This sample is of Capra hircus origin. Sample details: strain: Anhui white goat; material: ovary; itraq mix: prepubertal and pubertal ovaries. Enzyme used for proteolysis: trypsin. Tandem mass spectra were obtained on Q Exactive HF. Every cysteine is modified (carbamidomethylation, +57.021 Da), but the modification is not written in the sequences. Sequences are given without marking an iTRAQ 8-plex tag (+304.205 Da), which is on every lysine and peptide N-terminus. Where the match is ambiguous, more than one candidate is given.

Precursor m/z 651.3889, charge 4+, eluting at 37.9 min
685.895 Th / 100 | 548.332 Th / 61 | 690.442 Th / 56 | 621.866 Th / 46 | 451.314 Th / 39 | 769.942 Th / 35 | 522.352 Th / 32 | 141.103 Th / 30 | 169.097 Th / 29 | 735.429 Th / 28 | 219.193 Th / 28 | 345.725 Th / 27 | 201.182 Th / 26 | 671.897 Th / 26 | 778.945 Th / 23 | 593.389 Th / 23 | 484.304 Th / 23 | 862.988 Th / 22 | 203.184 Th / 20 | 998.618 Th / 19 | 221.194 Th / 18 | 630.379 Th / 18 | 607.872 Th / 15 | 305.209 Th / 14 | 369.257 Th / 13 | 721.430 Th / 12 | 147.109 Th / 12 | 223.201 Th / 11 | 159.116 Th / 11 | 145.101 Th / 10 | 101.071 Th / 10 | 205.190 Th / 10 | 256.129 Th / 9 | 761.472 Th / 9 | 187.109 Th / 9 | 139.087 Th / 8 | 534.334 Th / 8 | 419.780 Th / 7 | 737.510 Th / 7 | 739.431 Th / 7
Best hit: KTEQFQVSVSVAPAAK
Chance of being right: 99%
Calculated monoisotopic mass: 2601.5258 Da; Error: +0.3 ppm; Explained intensity: 71%; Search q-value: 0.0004; Precursor neutral mass: 2601.526 Da
Assigned peaks:
m/z 451.314: y1
m/z 522.352: y2
m/z 593.389: y3
m/z 690.442: y4
m/z 345.725: y4++
m/z 761.472: y5
m/z 737.510: b1
m/z 369.257: b1++
m/z 419.780: b2++
m/z 484.304: b3++
m/z 548.332: b4++
m/z 621.866: b5++
m/z 685.895: b6++
m/z 735.429: b7++
m/z 778.945: b8++
m/z 607.872: y10-H2O++
m/z 671.897: y11-H2O++
m/z 769.942: b8-H2O++
m/z 862.988: b10-H2O++
m/z 169.097: internal-AP
m/z 101.071: imm Q
m/z 305.209: tag ion